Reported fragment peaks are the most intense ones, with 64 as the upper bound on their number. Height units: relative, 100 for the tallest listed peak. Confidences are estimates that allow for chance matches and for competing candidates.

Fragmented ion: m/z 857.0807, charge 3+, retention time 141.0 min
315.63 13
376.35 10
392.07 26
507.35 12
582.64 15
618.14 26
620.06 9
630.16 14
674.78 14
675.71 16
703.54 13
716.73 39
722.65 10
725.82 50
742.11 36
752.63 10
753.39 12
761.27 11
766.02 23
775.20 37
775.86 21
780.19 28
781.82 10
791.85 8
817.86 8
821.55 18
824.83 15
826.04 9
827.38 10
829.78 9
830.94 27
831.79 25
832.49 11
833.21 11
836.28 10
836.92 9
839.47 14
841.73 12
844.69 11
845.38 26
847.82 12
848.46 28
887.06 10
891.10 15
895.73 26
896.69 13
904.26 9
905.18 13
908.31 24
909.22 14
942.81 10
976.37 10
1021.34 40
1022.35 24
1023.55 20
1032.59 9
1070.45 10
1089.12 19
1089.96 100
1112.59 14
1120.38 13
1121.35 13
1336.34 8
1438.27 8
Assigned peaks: y3 at 392.07, y5 at 620.06, y6 at 780.19, y7 at 908.31, y8 at 1021.34, y9 at 1120.38, b3 at 630.16, b3++ at 315.63, b9++ at 674.78, b10++ at 725.82, b11++ at 775.20, b13++ at 895.73, b16++ at 1089.96, b11-H2O++ at 766.02, b10-H2O++ or b10-NH3++ at 716.73, y7 iso1 at 909.22, y8 iso1 at 1022.35
Putative peptide: (+229.16)-REDC(+57.02)LPYANTVLQC(+57.02)LDGC(+57.02)R
Reliability: 99%
Close rivals: -
Modifications: a TMT 6/10/11-plex tag on the N-terminus, carbamidomethylation on C4, carbamidomethylation on C14 and carbamidomethylation on C18
Calculated monoisotopic mass: 2568.2086 Da
Precursor mass error: +4.5 ppm
Bonds covered: 8 of 18
Order taken from the database: R1-D3, C4-N9, L15-D16, G17-R19

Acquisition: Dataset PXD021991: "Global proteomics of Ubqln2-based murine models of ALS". Species in the dataset: Homo sapiens and Mus musculus. Sample conditions: material: hippocampus; tmt channels: Ubqln2 knockout and wild type littermates mixed; method: TMT10-plex SPS-MS3, Orbitrap Fusion; fraction: 4. Protein cleavage by trypsin. The data were collected using CID fragmentation. Fragment masses are of low resolution, good to about 0.5 m/z.